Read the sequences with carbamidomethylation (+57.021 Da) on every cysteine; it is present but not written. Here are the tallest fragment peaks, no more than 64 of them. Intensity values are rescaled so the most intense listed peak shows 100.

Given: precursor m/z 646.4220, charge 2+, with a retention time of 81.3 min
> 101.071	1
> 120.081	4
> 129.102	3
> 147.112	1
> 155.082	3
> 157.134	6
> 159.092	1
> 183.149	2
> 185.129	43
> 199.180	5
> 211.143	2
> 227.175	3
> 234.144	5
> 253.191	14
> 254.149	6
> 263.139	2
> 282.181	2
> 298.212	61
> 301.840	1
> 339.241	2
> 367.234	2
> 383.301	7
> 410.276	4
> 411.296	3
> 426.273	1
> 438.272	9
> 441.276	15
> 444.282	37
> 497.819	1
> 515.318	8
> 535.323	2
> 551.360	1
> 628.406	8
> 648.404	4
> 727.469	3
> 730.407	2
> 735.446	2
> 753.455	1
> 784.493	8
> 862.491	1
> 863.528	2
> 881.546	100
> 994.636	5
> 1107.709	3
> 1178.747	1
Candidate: IALLPGVLAPISK
Certainty: 99%
Elemental formula: C62H110N14O15
Precursor error: +1.5 ppm
Matched intensity: 90%
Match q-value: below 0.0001
Protein match: Uncharacterized protein (SMACR_04504, A0A8S9A058)
Species: Sordaria macrospora
Observed mass: 1290.829 Da
Peak annotations:
147.112: y1
234.144: y2
444.282: y4
515.318: y5
628.406: y6
727.469: y7
784.493: y8
881.546: y9
441.276: y9++
994.636: y10
497.819: y10++
1107.709: y11
1178.747: y12
185.129: b2
298.212: b3
411.296: b4
129.102: y1-H2O
426.273: y4-H2O
863.528: y9-H2O
157.134: a2
383.301: a4
155.082: PG internal
183.149: LP-CO internal
199.180: LL-CO internal
211.143: LP internal
227.175: LL internal
254.149: PGV internal
282.181: LAP internal
367.234: LPGV internal
438.272: PGVLA internal
535.323: PGVLAP internal

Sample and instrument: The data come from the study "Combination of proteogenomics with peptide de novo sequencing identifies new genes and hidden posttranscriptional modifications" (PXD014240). The biological source of the sample is Sordaria macrospora. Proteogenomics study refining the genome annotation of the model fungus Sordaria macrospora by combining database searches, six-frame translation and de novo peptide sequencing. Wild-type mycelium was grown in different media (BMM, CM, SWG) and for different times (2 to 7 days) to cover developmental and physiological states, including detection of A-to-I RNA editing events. Proteolytic enzyme: trypsin.